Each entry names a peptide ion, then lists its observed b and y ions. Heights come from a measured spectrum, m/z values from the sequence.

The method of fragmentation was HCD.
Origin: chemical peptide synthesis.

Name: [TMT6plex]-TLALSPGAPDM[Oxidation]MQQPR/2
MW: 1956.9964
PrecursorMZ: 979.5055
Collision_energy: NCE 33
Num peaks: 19
175.119 4 y1
272.172 12 y2
331.218 41 b1
400.230 3 y3
444.302 49 b2
515.339 98 b3
528.289 5 y4
622.282 3 y11^2
628.423 85 b4
715.455 100 b5
806.365 21 y6
869.529 7 b7
940.567 28 b8
1018.444 10 y8
1146.503 4 y10
1152.646 11 b10
1243.556 19 y11
1330.588 9 y12
1514.709 4 y14

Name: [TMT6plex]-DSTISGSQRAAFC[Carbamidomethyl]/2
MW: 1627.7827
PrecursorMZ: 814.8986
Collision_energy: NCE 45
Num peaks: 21
179.048 95 y1
326.117 25 y2
345.197 100 b1
432.229 48 b2
533.277 91 b3
581.307 9 b9^2
616.825 2 b10^2
624.292 7 y5
646.361 39 b4
652.344 2 b11^2
733.393 23 b5
752.351 2 y6
790.414 18 b6
839.383 2 y7
877.446 11 b7
896.404 4 y8
983.436 6 y9
1005.505 5 b8
1096.520 3 y10
1197.568 2 y11
1284.600 11 y12

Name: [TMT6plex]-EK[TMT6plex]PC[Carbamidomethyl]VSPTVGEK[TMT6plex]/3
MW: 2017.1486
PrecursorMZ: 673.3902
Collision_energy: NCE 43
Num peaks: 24
358.739 26 b2^2
359.213 43 b1
376.276 60 y1
407.265 4 b3^2
430.258 2 y6^2
487.281 83 b4^2
505.318 17 y2
536.815 25 b5^2
562.340 100 y3
580.331 37 b6^2
628.857 3 b7^2
661.408 35 y4
679.381 8 b8^2
716.471 22 b2
728.915 1 b9^2
762.456 20 y5
813.523 3 b3
830.479 2 y11^2
859.509 32 y6
946.541 16 y7
973.554 6 b4
1072.623 4 b5
1159.655 5 b6
1302.693 4 y10

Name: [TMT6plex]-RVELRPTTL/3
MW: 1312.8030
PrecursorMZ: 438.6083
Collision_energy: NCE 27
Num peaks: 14
132.102 100 y1
193.639 38 b1^2
233.150 55 y2
243.174 7 b2^2
307.695 93 b3^2
364.237 10 b4^2
415.243 9 y7^2
431.250 17 y4
442.287 50 b5^2
541.338 5 b7^2
587.351 7 y5
591.861 14 b8^2
700.435 26 y6
829.478 7 y7